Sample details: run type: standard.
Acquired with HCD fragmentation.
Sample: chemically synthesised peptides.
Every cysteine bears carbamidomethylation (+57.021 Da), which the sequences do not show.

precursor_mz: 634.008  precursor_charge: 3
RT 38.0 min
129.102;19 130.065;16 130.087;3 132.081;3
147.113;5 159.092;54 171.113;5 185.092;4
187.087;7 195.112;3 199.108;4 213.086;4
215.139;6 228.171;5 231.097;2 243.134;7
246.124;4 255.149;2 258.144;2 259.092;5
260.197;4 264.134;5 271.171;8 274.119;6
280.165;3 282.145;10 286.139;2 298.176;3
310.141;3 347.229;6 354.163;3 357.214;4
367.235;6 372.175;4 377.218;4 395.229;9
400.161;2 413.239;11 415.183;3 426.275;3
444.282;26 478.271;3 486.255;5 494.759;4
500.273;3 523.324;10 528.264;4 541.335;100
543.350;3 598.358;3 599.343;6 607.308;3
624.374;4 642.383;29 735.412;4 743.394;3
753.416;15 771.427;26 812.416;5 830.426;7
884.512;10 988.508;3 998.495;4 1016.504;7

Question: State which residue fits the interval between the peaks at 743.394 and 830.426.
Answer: The gap amounts to 87.032; the matching residue is serine (S) at residue mass 87.032.

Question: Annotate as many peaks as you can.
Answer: 147.11 y1 | 260.20 y2 | 347.23 y3 | 444.28 y4 | 541.34 y5 | 271.17 y5 2+ | 642.38 y6 | 771.43 y7 | 884.51 y8 | 228.17 b2 | 357.21 b3 | 486.26 b4 | 599.34 b5 | 743.39 b7 | 830.43 b8 | 1016.50 b9 | 129.10 y1-H2O | 130.09 y1-NH3 | 426.28 y4-H2O | 523.32 y5-H2O | 624.37 y6-H2O | 753.42 y7-H2O | 812.42 b8-H2O | 998.50 b9-H2O | 988.51 a9 | 171.11 internal IG | 185.09 internal PS | 195.11 internal PP | 199.11 internal TP | 213.09 internal ET-H2O | 215.14 internal EI-CO | 231.10 internal ET | 243.13 internal EI | 246.12 internal SW-CO | 258.14 internal KE | 259.09 internal EE | 264.13 internal PPS-H2O | 274.12 internal SW | 280.17 internal PSI-H2O | 282.15 internal PPS | 298.18 internal PSI | 372.18 internal EEI | 395.23 internal PPSI | 500.27 internal KEEI | 159.09 imm. W

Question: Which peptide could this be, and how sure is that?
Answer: VKEEIGSSWIETPPSIK (0.99)